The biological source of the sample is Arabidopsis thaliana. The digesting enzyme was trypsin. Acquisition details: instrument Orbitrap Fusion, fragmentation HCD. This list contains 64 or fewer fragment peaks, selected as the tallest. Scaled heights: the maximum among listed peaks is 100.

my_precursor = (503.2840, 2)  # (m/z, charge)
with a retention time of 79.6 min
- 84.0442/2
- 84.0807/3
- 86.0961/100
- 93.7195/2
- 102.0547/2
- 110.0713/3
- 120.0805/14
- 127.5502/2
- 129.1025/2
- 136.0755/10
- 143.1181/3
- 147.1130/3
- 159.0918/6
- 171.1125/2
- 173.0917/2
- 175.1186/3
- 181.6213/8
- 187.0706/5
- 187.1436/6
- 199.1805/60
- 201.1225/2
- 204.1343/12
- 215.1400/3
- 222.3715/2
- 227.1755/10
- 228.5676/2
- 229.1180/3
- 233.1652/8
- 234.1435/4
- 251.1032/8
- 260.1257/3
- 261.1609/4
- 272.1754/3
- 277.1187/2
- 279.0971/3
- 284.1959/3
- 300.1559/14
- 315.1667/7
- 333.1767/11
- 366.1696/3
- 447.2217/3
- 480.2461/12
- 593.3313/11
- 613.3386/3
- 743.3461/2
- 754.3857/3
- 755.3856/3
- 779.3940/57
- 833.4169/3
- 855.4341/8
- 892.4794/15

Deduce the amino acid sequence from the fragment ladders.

The precursor ion (m/z 503.2840, charge 2+) has a neutral mass of 1004.553 Da.

Here is the y series, read from the C-terminus and starting from water plus a proton (19.018):
y1 147.1130: +128.0952 = K
y2 204.1343: +57.0213 = G
y3 333.1767: +129.0424 = E
y4 480.2461: +147.0694 = F
y5 593.3313: +113.0852 = L/I
y? 779.3940: +186.0627 = tentatively W, or A + D, or E + G, order unknown
y? 892.4794: +113.0854 = L/I
What is left from the last y ion to MH+: 113.08 = L/I

b series, reading in from the N-terminus, initial value a proton (1.007):
b2 227.1755: +226.1682 = maybe L/I + L/I
b3 284.1959: +57.0204 = G

Joining the ladders at b 284.1959 and y 593.3313: 129.04 = E

Calculated mass 1004.554 Da; matched peptide LLGELFEGK. The ladders do not distinguish L from I.

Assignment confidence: high
Peak identities:
147.11,y1 +K
204.13,y2 +G
333.18,y3 +E
480.25,y4 +F
593.33,y5 +L
779.39,y7 +GE
892.48,y8 +L
227.18,b2 +LL
284.20,b3 +G
129.10,y1-H2O
315.17,y3-H2O
199.18,a2
143.12,internal-LG-CO
171.11,internal-LG
187.07,internal-GE
233.17,internal-LF-CO
261.16,internal-LF
277.12,internal-FE
300.16,internal-LGE
447.22,internal-GELF
84.04,immonium E-H2O
84.08,immonium K-NH3
86.10,immonium L/I
102.05,immonium E
120.08,immonium F